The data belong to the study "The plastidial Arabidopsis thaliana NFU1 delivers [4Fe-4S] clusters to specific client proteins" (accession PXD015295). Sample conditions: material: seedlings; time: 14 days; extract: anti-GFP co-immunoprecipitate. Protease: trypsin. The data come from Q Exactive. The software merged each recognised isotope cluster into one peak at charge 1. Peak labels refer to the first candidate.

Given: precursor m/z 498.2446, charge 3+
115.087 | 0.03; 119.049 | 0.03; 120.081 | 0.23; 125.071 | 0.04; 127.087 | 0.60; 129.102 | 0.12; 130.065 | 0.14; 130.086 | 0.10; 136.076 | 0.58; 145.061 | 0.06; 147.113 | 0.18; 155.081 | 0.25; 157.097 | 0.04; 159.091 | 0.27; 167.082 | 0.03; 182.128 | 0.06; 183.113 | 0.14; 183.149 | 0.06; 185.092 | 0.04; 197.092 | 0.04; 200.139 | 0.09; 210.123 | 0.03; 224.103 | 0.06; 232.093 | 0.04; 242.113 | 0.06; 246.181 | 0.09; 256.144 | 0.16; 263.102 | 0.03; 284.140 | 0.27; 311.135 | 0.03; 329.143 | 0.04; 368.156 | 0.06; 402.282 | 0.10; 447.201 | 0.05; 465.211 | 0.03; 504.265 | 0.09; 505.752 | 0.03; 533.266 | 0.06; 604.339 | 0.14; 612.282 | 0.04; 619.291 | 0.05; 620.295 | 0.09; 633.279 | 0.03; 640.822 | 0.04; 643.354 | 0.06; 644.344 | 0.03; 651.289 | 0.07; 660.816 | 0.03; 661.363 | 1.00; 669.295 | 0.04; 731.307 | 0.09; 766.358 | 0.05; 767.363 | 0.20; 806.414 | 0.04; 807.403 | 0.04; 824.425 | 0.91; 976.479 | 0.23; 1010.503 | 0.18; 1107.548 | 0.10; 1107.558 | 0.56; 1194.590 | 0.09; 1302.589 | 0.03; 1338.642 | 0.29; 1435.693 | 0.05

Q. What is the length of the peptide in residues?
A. The peptide has 14 residues.

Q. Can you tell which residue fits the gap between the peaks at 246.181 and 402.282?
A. The peaks are 156.101 apart, matching arginine (R) with residue mass 156.101.

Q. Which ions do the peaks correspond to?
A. y1 +K = 147.113, y2 +V = 246.181, y3 +R = 402.282, y5 +SD = 604.339, y6 +G = 661.363, y7 +Y = 824.425, y8 +W = 1010.503, y8++ = 505.752, y9 +P = 1107.558, y10 +S = 1194.590, y12 +SG = 1338.642, y13 +P = 1435.693, b2 +GP = 155.081, b3 +S = 242.113, b7 = 669.295, y1-H2O = 129.102, y1-NH3 = 130.086, y6-H2O = 643.354, y7-H2O = 806.414, y7-NH3 = 807.403, y12-H2O++ = 660.816, b3-H2O = 224.103, b5-H2O = 368.156, b6-H2O = 465.211, b7-H2O = 651.289, a2 = 127.087, int SG = 145.061, int PS-CO = 157.097, int PS-H2O = 167.082, int PS = 185.092, int SGS = 232.093, int PW-CO = 256.144, int PW = 284.140, int PSGS = 329.143, int PWY = 447.201, imm. Y = 136.076, imm. W = 159.091

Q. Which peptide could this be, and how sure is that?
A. GPSGSPWYGSDRVK
Confidence in the match: 99%
Alternatives: none in contention

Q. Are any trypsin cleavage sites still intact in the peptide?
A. The chain stayed uncut after R12, which makes 1.

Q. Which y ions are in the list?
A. y1, y2, y3, y5, y6, y7, y8, y9, y10, y12 and y13.

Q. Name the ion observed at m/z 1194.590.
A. Ion y10 is the peak at m/z 1194.590: the last 10 residues (SPWYGSDRVK), charge 1+.